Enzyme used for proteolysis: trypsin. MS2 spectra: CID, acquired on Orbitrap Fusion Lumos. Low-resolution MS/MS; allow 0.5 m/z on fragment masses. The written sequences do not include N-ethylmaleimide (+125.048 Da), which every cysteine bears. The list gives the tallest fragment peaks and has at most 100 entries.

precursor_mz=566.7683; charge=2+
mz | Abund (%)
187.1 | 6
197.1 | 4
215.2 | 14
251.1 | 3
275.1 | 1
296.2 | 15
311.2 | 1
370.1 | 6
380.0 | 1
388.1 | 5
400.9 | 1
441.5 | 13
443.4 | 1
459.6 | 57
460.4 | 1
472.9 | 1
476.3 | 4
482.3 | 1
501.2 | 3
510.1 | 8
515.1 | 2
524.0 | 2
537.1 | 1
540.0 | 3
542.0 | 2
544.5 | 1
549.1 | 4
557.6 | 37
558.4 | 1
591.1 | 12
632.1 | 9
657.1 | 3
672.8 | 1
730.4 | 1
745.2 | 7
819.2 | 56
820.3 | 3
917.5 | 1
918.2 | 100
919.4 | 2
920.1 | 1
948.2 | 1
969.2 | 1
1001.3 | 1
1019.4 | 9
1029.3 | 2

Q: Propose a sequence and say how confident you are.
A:
#1 LTVCDNSGAK | high

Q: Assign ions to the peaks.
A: 187.1 a2 | 197.1 b2-H2O | 215.2 b2 | 296.2 y6++ or b3-H2O | 459.6 y8++ | 476.3 y5 | 501.2 y9-H2O++ | 510.1 y9++ | 542.0 b4 | 557.6 precursor-H2O++ | 591.1 y6 | 657.1 b5 | 819.2 y7 | 820.3 y7 isotope | 918.2 y8 | 919.4 y8 isotope | 1019.4 y9